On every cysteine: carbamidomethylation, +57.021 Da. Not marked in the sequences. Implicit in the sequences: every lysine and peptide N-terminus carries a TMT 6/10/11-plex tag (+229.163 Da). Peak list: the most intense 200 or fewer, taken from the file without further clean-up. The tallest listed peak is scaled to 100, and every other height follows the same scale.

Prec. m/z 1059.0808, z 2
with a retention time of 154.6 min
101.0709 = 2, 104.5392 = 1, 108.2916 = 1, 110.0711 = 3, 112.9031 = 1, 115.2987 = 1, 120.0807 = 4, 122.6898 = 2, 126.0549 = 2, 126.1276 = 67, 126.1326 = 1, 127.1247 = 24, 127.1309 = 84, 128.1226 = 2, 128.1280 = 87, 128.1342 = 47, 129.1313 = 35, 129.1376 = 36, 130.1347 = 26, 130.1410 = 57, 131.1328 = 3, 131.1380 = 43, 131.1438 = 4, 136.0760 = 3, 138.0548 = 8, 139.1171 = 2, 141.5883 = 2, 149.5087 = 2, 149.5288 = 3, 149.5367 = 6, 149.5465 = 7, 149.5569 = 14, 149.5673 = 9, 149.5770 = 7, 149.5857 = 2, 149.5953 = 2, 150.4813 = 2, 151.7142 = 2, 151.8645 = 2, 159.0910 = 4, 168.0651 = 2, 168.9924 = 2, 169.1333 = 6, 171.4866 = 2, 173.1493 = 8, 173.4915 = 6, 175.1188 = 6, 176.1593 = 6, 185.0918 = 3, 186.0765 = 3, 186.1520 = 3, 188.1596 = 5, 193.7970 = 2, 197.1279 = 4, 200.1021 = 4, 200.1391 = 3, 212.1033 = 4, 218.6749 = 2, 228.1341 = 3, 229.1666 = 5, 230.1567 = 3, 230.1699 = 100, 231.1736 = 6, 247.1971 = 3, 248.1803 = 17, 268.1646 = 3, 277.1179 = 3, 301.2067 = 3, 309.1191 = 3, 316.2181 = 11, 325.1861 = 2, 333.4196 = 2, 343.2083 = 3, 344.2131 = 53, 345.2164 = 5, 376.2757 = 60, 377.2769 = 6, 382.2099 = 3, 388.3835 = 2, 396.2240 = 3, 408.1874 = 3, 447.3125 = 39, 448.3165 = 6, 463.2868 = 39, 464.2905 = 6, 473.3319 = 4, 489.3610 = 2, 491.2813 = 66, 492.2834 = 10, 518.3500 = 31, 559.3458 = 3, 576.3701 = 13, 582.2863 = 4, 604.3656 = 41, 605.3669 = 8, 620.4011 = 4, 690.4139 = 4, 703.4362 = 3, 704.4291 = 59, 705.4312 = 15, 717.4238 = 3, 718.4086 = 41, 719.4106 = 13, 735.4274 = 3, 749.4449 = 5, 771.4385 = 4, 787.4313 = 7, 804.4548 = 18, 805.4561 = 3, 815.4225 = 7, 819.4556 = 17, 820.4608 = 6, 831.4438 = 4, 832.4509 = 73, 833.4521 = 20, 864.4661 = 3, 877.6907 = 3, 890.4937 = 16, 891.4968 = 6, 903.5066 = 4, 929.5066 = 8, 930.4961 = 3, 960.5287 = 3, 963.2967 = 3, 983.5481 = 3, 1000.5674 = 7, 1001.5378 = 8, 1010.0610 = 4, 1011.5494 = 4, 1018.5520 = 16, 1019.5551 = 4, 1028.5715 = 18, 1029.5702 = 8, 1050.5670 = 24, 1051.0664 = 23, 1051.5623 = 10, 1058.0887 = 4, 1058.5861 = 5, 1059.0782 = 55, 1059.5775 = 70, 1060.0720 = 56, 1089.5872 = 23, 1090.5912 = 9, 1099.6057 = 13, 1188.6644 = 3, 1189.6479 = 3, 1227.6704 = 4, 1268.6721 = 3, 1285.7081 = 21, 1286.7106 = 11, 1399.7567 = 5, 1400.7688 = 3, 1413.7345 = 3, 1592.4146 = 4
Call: NFINNPVAQADWAAK (very high)
Mods: only the fixed ones
Precursor mass error: -0.0 ppm
Matched intensity: 86%
Bonds covered: 14 of 14
Measured neutral mass: 2116.147 Da
Stretches of unproven order: none
Labelled peaks: y1 = 376.28 | y2 = 447.31 | y3 = 518.35 | y4 = 704.43 | y5 = 819.46 | y6 = 890.49 | y7 = 1018.55 | y8 = 1089.59 | y9 = 1188.66 | y10 = 1285.71 | y11 = 1399.76 | b1 = 344.21 | b2 = 491.28 | b3 = 604.37 | b4 = 718.41 | b5 = 832.45 | b6 = 929.51 | b7 = 1028.57 | b8 = 1099.61 | b9 = 1227.67 | b11 = 1413.73 | y10-NH3 = 1268.67 | b5-NH3 = 815.42 | b7-NH3 = 1011.55 | a1 = 316.22 | a2 = 463.29 | a3 = 576.37 | a4 = 690.41 | a5 = 804.45 | precursor-NH3^2+ = 1050.57 | precursor^2+ = 1059.08 | internal PV-CO = 169.13 | internal PV = 197.13 | internal AQ = 200.10 | internal IN-CO = 200.14 | internal NP = 212.10 | internal IN = 228.13 | internal PVA = 268.16 | internal NPVA = 382.21 | internal PVAQ = 396.22 | internal PVAQAD = 582.29 | immonium Q = 101.07 | immonium F = 120.08 | immonium W = 159.09 | whole tag = 230.17 | reporter ion = 126.13 | reporter ion = 126.13 | reporter ion = 127.12 | reporter ion = 127.13 | reporter ion = 128.12 | reporter ion = 128.13 | reporter ion = 128.13 | reporter ion = 129.13 | reporter ion = 129.14 | reporter ion = 130.13 | reporter ion = 130.14 | reporter ion = 131.13 | reporter ion = 131.14 | reporter ion = 131.14 | whole tag 13C = 231.17 | b1 13C = 345.22 | y1 13C = 377.28 | y2 13C = 448.32 | a2 13C = 464.29 | b2 13C = 492.28 | b3 13C = 605.37 | y4 13C = 705.43 | b4 13C = 719.41 | a5 13C = 805.46 | y5 13C = 820.46 | b5 13C = 833.45 | y6 13C = 891.50 | y7 13C = 1019.56 | b7 13C = 1029.57 | precursor-NH3^2+ 13C = 1051.07 | precursor-NH3^2+ 13C2 = 1051.56 | precursor^2+ 13C = 1059.58 | precursor^2+ 13C2 = 1060.07 | y8 13C = 1090.59 | y10 13C = 1286.71 | y11 13C = 1400.77

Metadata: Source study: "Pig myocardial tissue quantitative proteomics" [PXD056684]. Sample origin: Sus scrofa domesticus. Conditions of this sample: strain: Large White; material: myocardial tissue. The proteins were cleaved with trypsin. Data were collected with HCD fragmentation on Orbitrap Fusion.